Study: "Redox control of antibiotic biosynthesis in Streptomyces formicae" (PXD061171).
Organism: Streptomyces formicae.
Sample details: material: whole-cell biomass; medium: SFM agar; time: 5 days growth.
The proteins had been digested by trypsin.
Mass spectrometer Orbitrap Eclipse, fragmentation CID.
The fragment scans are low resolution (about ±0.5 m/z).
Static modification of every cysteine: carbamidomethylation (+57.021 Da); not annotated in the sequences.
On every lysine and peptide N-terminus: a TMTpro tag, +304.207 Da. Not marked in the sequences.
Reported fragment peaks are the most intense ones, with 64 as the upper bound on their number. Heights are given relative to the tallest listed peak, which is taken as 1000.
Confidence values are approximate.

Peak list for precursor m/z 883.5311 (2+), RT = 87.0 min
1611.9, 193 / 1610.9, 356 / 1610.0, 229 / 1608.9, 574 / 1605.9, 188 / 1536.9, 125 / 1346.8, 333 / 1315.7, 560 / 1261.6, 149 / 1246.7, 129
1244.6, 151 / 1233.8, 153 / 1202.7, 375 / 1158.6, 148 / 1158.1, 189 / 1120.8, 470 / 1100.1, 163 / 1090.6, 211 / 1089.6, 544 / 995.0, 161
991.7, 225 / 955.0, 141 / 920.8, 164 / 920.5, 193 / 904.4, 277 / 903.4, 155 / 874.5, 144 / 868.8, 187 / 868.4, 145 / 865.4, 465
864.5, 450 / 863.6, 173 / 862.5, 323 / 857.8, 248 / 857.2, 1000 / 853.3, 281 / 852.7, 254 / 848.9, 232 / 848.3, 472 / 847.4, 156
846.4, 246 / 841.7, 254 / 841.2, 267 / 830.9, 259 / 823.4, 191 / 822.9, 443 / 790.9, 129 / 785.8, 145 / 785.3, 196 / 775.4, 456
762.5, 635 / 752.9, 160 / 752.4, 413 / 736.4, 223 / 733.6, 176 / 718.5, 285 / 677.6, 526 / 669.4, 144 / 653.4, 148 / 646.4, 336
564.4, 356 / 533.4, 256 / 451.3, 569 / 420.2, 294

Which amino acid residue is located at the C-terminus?
Lysine, symbol K.

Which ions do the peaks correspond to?
mz,ion
420.2,b1
451.3,y1
533.4,b2
564.4,y2
646.4,b3
677.6,y3
775.4,b4
846.4,b5
847.4,b5 isotope
874.5,precursor-H2O++
920.5,y6
991.7,y7
1089.6,b8
1090.6,b8 isotope
1120.8,y8
1202.7,b9
1233.8,y9
1315.7,b10
1346.8,y10

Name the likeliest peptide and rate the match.
* DLIEAGADIIK: very high, 99%

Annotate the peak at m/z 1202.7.
m/z 1202.7 corresponds to b9, i.e. the first 9 residues (DLIEAGADI), charge 1+.

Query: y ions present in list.
y1, y2, y3, y6, y7, y8, y9 and y10.

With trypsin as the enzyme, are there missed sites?
Zero.

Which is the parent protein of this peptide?
GMP reductase (guaB1, A0A291Q3B7), residues 284 to 294.